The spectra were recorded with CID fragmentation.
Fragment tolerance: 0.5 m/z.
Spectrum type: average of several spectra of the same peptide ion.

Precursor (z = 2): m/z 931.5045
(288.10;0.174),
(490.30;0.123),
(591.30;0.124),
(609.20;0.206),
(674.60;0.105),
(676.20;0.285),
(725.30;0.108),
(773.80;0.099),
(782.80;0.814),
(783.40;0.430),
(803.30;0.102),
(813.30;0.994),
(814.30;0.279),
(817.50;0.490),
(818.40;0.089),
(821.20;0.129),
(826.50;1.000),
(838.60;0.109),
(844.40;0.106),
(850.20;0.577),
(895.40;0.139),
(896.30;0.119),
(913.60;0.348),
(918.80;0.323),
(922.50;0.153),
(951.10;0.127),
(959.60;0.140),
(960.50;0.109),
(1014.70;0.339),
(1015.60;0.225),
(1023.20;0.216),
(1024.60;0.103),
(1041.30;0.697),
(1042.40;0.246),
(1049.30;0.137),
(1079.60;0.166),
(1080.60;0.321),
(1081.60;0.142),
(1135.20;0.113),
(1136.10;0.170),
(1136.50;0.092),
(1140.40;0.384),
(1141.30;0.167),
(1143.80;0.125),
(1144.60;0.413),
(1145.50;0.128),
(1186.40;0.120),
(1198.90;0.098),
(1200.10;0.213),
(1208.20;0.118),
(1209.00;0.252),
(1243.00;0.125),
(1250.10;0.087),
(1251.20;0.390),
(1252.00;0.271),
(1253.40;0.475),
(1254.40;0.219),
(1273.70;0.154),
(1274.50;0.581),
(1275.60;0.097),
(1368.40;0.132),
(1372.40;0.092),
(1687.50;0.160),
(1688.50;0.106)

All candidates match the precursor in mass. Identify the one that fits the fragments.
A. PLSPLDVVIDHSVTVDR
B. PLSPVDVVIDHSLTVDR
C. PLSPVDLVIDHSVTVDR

Option: C; peptide: PLSPVDLVIDHSVTVDR. Matched b and y ions stand at 14 for A, 9 for B and 17 for C.

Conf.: almost certain
Ions assigned:
  676.20 y6
  813.30 y7
  1041.30 y9
  1140.40 y10
  1253.40 y11
  1368.40 y12
  782.80 y14²⁺
  826.50 y15²⁺
  609.20 b6
  821.20 b8
  1049.30 b10
  1186.40 b11
  844.40 b16²⁺
  803.30 b8-H2O
  922.50 prec-H2O²⁺
  814.30 y7 iso1
  1042.40 y9 iso1
  1141.30 y10 iso1
  1254.40 y11 iso1